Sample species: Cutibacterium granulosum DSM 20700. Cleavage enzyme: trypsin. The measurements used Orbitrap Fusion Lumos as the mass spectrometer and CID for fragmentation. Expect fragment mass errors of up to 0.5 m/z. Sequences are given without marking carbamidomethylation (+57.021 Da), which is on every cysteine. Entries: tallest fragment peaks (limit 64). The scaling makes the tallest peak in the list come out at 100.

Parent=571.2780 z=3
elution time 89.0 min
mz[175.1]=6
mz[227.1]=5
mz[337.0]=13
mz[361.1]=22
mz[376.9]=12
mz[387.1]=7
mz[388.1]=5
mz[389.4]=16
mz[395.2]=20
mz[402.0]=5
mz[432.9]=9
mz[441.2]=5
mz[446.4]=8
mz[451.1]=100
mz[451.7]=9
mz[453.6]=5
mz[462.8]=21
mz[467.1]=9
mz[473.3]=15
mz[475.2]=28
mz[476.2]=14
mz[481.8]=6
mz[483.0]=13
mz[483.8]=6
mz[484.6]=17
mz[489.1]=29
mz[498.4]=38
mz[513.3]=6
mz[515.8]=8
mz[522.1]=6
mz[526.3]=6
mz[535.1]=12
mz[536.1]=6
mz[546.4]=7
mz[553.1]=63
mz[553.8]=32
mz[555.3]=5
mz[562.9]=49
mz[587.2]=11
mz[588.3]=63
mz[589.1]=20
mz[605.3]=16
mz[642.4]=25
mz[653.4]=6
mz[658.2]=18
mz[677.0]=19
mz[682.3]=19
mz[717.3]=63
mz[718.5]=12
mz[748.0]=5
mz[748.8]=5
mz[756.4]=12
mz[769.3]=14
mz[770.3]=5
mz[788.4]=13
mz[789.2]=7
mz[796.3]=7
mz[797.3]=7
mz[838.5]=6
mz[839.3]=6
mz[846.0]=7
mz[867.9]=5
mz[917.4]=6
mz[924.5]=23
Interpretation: AHSEVGTGGQAEINWR
Estimated probability: 99%
Also possible: nothing close
Calculated monoisotopic mass: 1710.8074 Da
Mass error: +2.8 ppm
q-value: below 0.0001
Species: Cutibacterium granulosum
Marked peaks:
mz[175.1]=6 y1
mz[227.1]=5 ?
mz[337.0]=13 ?
mz[361.1]=22 y2
mz[376.9]=12 ?
mz[387.1]=7 ?
mz[388.1]=5 ?
mz[389.4]=16 ?
mz[395.2]=20 ?
mz[402.0]=5 ?
mz[432.9]=9 ?
mz[441.2]=5 ?
mz[446.4]=8 ?
mz[451.1]=100 ?
mz[451.7]=9 ?
mz[453.6]=5 b10-H2O++
mz[462.8]=21 b10++
mz[467.1]=9 ?
mz[473.3]=15 ?
mz[475.2]=28 y3
mz[476.2]=14 ?
mz[481.8]=6 ?
mz[483.0]=13 ?
mz[483.8]=6 ?
mz[484.6]=17 ?
mz[489.1]=29 ?
mz[498.4]=38 b11++
mz[513.3]=6 ?
mz[515.8]=8 y9++
mz[522.1]=6 ?
mz[526.3]=6 ?
mz[535.1]=12 ?
mz[536.1]=6 ?
mz[546.4]=7 ?
mz[553.1]=63 ?
mz[553.8]=32 ?
mz[555.3]=5 ?
mz[562.9]=49 b12++
mz[587.2]=11 ?
mz[588.3]=63 y4
mz[589.1]=20 y4 M+1
mz[605.3]=16 ?
mz[642.4]=25 ?
mz[653.4]=6 ?
mz[658.2]=18 ?
mz[677.0]=19 ?
mz[682.3]=19 b7
mz[717.3]=63 y5
mz[718.5]=12 ?
mz[748.0]=5 ?
mz[748.8]=5 ?
mz[756.4]=12 ?
mz[769.3]=14 b15++
mz[770.3]=5 ?
mz[788.4]=13 y6
mz[789.2]=7 ?
mz[796.3]=7 b9
mz[797.3]=7 ?
mz[838.5]=6 ?
mz[839.3]=6 ?
mz[846.0]=7 ?
mz[867.9]=5 ?
mz[917.4]=6 ?
mz[924.5]=23 b10